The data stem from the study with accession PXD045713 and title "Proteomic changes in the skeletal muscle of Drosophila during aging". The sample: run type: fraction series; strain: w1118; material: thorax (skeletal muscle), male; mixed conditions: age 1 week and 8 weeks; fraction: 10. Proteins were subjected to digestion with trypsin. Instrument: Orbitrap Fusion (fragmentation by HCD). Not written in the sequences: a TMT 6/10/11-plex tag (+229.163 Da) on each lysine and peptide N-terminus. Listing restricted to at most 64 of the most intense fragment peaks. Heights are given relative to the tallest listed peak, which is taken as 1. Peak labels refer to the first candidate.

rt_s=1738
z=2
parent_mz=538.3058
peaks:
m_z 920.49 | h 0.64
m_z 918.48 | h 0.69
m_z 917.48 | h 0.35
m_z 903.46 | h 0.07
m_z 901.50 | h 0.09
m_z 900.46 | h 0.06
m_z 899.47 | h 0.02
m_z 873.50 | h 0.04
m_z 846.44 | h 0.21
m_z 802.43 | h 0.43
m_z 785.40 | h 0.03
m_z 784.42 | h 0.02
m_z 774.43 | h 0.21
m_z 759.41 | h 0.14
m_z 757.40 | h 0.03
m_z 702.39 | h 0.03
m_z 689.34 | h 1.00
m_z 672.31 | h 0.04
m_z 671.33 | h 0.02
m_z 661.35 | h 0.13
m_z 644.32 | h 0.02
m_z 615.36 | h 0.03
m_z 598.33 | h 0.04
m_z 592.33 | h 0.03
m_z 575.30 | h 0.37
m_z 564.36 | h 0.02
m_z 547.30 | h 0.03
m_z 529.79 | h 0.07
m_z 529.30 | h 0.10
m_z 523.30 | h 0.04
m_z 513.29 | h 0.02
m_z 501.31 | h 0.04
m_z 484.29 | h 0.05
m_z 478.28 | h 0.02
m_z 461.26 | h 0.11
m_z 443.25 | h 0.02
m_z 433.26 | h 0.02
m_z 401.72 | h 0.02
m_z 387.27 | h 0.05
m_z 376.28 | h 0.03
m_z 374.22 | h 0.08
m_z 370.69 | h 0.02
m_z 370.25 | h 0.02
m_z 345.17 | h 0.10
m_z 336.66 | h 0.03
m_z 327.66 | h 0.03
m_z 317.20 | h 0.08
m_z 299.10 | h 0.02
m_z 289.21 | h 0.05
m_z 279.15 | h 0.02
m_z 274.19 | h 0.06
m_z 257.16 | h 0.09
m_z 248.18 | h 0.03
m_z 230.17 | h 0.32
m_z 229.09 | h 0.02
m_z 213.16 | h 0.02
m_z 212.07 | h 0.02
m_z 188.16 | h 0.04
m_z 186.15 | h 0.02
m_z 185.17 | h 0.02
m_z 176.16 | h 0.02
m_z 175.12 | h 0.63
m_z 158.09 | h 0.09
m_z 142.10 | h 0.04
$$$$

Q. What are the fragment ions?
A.
y1 +R 175.12
y2 +V 274.19
y3 +L 387.27
y4 +N 501.31
y5 +N 615.36
y6 +S 702.39
y7 +G 759.41
b1 +S 317.20
b2 +G 374.22
b3 +S 461.26
b4 +N 575.30
b5 +N 689.34
b6 +L 802.43
b7 +V 901.50
y1-NH3 158.09
y2-NH3 257.16
y3-NH3 370.25
y4-NH3 484.29
y5-NH3 598.33
b3-H2O 443.25
b5-H2O 671.33
b5-NH3 672.31
b6-H2O 784.42
b6-NH3 785.40
a1 289.21
a3 433.26
a4 547.30
a5 661.35
a6 774.43
a7 873.50
precursor-H2O++ 529.30
precursor-NH3++ 529.79
internal LV-CO 185.17
internal LV 213.16
internal NN 229.09
intact tag 230.17

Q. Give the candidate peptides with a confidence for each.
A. SGSNNLVR
Probability correct: 0.99